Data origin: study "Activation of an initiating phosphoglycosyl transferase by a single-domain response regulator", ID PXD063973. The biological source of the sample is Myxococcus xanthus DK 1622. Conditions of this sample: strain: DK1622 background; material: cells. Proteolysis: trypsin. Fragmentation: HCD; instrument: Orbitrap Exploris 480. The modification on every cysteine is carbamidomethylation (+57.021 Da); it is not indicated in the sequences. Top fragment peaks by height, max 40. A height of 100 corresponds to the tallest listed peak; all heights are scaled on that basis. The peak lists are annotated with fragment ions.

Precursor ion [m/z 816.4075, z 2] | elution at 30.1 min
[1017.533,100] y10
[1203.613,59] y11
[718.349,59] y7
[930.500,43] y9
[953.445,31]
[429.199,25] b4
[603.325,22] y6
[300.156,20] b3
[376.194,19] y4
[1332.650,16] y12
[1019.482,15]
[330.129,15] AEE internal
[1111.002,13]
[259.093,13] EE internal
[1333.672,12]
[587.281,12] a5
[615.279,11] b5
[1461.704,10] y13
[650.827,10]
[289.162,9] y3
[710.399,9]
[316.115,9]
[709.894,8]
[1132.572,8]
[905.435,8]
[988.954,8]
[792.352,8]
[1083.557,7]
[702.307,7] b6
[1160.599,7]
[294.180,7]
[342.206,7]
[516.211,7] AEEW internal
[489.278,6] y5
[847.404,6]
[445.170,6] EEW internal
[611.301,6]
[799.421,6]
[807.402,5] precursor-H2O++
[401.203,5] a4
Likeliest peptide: VAEEWSLVDNLSGGR
Match probability: 99%
Mods: none; Elemental formula: C70H110N20O25; Calculated mass: 1630.7951 Da; Mass error: +3.3 ppm; Explained intensity: 72%; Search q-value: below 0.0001; Source protein: Non-ribosomal peptide synthase (MXAN_4532, Q1D3S3); Protein positions: 1493-1507; Taxon: Myxococcus xanthus; Precursor neutral mass: 1630.800 Da; Order not fixed by the main ion series: V1-A2, L7-V8, G13-R15